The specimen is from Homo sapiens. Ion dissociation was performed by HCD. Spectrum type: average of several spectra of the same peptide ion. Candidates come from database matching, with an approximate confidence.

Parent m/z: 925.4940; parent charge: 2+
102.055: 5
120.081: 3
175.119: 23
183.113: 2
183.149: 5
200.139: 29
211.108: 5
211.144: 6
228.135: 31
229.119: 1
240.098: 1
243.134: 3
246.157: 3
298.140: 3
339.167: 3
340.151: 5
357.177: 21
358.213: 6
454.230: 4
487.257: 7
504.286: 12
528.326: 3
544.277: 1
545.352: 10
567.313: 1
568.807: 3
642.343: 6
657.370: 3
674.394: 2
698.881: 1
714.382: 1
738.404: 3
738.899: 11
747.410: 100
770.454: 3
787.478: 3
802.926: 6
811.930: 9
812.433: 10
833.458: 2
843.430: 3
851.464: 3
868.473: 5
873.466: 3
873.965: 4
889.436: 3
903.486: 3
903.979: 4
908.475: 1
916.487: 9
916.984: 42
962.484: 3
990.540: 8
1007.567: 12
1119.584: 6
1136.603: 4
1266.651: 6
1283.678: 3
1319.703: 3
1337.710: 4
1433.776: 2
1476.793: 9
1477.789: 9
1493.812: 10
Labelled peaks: y1 at 175.119, y4 at 545.352, y5 at 674.394, y6 at 787.478, y8 at 1007.567, y8²⁺ at 504.286, y9 at 1136.603, y9²⁺ at 568.807, y10 at 1283.678, y10²⁺ at 642.343, y11²⁺ at 698.881, y12 at 1493.812, y12²⁺ at 747.410, y13²⁺ at 811.930, y14²⁺ at 868.473, b2 at 228.135, b3 at 357.177, b4 at 454.230, b5 at 567.313, b6 at 714.382, b7 at 843.430, y4-NH3 at 528.326, y5-NH3 at 657.370, y6-NH3 at 770.454, y8-NH3 at 990.540, y9-NH3 at 1119.584, y10-NH3 at 1266.651, y12-NH3 at 1476.793, y12-H2O²⁺ at 738.404, y12-NH3²⁺ at 738.899, y13-H2O²⁺ at 802.926, b2-NH3 at 211.108, b3-H2O at 339.167, b3-NH3 at 340.151, a2 at 200.139, precursor-H2O²⁺ at 916.487, precursor-NH3²⁺ at 916.984, internal-PL-CO at 183.149, internal-PL at 211.144, internal-LE at 243.134, internal-PLF at 358.213, internal-EPLF at 487.257, internal-PLFEG at 544.277, imm(E) at 102.055, imm(F) at 120.081, y13²⁺ M+1 at 812.433, y12-NH3 M+1 at 1477.789
Proposed sequence: NLEPLFEGYIETLRR
Estimated confidence: 0.99
Elemental formula: C84H132N22O25; Explained intensity: 91%; Bond coverage: 11 of 14; Residues the ladder does not order: G8-Y9, T12-R14